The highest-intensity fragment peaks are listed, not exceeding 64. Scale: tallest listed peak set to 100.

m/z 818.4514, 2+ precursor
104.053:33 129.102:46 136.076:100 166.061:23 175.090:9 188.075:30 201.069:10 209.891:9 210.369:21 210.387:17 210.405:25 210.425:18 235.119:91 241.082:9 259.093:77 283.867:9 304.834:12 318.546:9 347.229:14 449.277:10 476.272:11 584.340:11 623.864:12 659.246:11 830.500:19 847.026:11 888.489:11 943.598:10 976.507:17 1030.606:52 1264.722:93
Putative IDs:
1. EEIPHSIAVAIESIK - firm
PTMs: none; Elemental formula: C73H122N18O24; Mass error: +0.2 ppm; Share of listed intensity explained: 44%; Cleavages seen: 8 of 14; Neutral mass: 1634.888 Da; Stretches of unproven order: S6-I7, A8-V9, A10-I11, S13-K15
Assignments:
1264.722 y(12)
259.093 b(2)
1030.606 y(10)
129.102 y(1)-H2O
830.500 y(8)
976.507 b(9)
347.229 y(3)
623.864 y(12)-H2O 2+
584.340 y(11) 2+
476.272 y(4)
241.082 b(2)-H2O

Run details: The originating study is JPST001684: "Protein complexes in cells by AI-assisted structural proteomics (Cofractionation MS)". Sampled organism(s): Bacillus subtilis subsp. subtilis str. 168. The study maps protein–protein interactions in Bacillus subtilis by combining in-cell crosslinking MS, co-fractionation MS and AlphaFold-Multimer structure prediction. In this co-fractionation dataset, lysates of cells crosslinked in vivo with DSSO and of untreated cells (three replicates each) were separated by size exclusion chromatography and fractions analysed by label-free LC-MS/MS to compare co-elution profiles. Recorded for this sample: strain: 168. Digestion was done with trypsin. Recorded on Q Exactive.